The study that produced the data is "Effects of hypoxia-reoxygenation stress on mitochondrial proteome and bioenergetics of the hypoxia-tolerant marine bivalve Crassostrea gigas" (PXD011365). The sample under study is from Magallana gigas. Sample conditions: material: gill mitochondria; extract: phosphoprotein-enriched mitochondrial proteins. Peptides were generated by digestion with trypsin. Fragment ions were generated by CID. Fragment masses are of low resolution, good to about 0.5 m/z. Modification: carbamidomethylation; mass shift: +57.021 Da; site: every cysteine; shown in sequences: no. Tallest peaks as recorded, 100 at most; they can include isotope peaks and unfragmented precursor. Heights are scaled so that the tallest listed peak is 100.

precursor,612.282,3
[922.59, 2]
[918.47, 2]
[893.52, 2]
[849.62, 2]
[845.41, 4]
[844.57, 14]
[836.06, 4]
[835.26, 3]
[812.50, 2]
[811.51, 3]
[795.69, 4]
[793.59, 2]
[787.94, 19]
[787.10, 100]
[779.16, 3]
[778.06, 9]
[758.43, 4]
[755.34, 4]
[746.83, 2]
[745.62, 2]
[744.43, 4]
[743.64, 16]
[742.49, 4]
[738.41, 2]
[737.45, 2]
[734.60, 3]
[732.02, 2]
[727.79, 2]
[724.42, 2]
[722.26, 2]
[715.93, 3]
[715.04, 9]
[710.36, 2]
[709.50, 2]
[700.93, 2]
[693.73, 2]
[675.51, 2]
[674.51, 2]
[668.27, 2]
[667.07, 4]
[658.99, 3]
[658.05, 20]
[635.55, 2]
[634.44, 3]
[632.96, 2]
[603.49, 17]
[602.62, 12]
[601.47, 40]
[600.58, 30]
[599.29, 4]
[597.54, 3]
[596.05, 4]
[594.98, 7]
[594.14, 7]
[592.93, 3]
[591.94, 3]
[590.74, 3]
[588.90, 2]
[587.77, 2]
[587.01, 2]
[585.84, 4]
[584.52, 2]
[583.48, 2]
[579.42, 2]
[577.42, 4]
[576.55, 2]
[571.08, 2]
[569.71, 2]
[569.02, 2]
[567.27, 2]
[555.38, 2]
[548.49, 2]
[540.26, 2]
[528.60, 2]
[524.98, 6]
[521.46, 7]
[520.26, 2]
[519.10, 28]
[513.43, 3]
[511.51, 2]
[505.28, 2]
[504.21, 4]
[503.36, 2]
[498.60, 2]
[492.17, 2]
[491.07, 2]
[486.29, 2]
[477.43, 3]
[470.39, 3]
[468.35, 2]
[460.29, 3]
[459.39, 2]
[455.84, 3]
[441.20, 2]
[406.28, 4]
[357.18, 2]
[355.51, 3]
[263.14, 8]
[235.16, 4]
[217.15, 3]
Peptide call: FDSGNLCMVTGGHNLGR
Probability: 99%
Mods: only the fixed ones | Elemental formula: C75H119N25O25S2 | Calculated mass: 1833.8250 Da | Matched intensity: 47% | Bonds covered: 9 of 16 | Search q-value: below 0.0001 | Stretches of unproven order: C7-V9, G11-H13, N14-R17
Annotation: y(4) 459.39, y(7) 710.36, y(8) 811.51, y(11)(2+) 601.47, y(12)(2+) 658.05, y(13)(2+) 715.04, y(14)(2+) 743.64, y(15)(2+) 787.10, y(16)(2+) 844.57, b(2) 263.14, b(6) 634.44, y(15)-H2O(2+) 778.06, y(15)-H2O(3+) 519.10, a(2) 235.16, y(8) isotope 812.50